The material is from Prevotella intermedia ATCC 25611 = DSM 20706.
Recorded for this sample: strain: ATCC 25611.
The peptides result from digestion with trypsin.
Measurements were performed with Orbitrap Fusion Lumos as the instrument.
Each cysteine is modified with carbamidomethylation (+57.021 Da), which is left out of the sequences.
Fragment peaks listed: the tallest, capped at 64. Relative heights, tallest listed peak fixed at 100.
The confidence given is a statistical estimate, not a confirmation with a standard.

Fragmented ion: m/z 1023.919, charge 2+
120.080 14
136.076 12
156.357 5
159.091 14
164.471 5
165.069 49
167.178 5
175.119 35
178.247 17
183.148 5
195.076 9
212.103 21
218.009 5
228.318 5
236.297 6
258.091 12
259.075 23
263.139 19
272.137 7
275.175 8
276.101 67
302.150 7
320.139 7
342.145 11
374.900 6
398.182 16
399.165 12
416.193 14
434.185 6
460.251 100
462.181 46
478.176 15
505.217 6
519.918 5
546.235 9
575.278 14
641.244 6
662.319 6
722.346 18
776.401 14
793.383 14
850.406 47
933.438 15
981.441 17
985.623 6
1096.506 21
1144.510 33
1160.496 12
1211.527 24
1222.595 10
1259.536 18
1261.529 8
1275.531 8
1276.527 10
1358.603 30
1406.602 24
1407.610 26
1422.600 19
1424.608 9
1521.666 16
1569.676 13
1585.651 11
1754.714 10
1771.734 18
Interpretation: M[Oxidation]QW[Oxidation]YFDYMGAFDGLDR
Posterior probability: 60%
Next best: M[Oxidation]QWYFDYM[Oxidation]GAFDGLDR (confidence 35%)
The doubt is over which residue is modified.
Neutral mass: 2045.823 Da
Explained peaks (first sequence): y1 175.119, y4 460.251, y5 575.278, y6 722.346, y7 793.383, y8 850.406, y9 981.441, y10 1144.510, y11 1259.536, y12 1406.602, y13 1569.676, y14 1771.734, b2 276.101, b3 478.176, b4 641.244, y2-H2O 272.137, y14-NH3 1754.714, b2-CH4SO 212.103, b2-H2O 258.091, b2-NH3 259.075, imm F 120.080, imm Y 136.076, imm W 159.091, y12 iso1 1407.610